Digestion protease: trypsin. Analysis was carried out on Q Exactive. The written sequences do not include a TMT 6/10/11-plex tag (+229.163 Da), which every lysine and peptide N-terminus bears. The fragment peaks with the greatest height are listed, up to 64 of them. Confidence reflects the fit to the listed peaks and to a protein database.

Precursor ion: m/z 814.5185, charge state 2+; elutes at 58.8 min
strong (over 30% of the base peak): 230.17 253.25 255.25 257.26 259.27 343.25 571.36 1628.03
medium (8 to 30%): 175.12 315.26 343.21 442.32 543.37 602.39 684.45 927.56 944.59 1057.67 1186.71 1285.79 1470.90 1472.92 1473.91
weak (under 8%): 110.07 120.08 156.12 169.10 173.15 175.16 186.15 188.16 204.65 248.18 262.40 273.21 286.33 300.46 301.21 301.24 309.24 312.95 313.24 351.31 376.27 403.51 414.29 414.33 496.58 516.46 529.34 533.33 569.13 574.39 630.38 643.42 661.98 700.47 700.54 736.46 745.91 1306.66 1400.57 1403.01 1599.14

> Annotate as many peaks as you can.
y1 +R = 175.12, y3 +PA = 343.21, y6 +PFK = 944.59, y7 +I = 1057.67, y7++ = 529.34, y8 +E = 1186.71, y9 +V = 1285.79, b1 +L = 343.25, b2 +V = 442.32, b3 +E = 571.36, b4 +I = 684.45, b7++ +PFK = 643.42, y6-NH3 = 927.56, a1 = 315.26, a2 = 414.33, a3 = 543.37, precursor = 1628.03, internal-PFK = 602.39, imm(F) = 120.08, cleaved tag = 230.17

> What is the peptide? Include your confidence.
LVEIPFKPAR, high

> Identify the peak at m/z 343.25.
The peak at m/z 343.25 is the ion b1, which here means the first residue (L), charge 1+.

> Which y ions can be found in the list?
y1, y3, y6, y7, y8 and y9.

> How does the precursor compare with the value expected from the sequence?
Since the calculated m/z is 814.5186, the error works out to -0.2 ppm.

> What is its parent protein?
Aconitate hydratase (KIW84_024425, A0A9D4YK54, Pisum sativum), residues 78 to 87.